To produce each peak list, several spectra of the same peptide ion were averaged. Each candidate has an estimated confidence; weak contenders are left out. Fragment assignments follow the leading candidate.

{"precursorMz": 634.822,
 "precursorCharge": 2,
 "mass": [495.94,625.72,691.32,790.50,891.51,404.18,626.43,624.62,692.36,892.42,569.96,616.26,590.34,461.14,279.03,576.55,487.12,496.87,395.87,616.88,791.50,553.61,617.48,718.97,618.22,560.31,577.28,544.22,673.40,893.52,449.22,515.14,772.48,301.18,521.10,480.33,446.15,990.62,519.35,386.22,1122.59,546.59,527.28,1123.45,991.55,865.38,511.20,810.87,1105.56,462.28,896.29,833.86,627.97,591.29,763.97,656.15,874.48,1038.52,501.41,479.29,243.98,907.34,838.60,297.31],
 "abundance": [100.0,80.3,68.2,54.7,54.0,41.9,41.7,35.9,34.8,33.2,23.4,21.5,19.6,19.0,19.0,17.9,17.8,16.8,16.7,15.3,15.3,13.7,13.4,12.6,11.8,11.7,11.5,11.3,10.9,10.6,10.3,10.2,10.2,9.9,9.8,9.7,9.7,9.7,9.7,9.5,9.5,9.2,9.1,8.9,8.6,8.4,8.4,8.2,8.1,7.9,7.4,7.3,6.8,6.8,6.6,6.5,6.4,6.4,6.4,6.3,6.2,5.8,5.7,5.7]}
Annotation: 404.18: y(3), 519.35: y(4), 590.34: y(5), 691.32: y(6), 790.50: y(7), 395.87: y(7)++, 891.51: y(8), 446.15: y(8)++, 990.62: y(9), 495.94: y(9)++, 1105.56: y(10), 279.03: b(2), 479.29: b(4), 865.38: b(8), 1122.59: b(10), 386.22: y(3)-H2O, 874.48: y(8)-NH3, 461.14: b(4)-H2O, 560.31: b(5)-H2O, 625.72: prec-H2O++, 462.28: b(4)-H2O 13C, 591.29: y(5) 13C, 692.36: y(6) 13C, 791.50: y(7) 13C, 892.42: y(8) 13C
Best match: YDVTVTADKEK 0.99
Mods: none
Formula: C55H89N13O21
Calculated mass: 1267.6296 Da
Intensity explained: 58%
Protein: Aminopeptidase N (M1AAP, O96935)
Position in protein: 339-349
Taxon: Plasmodium falciparum
Order not shown by the fragments: K9-E10

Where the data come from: The sample analysed here came from Plasmodium falciparum. Fragmentation: CID. Low-resolution MS/MS; allow 0.5 m/z on fragment masses.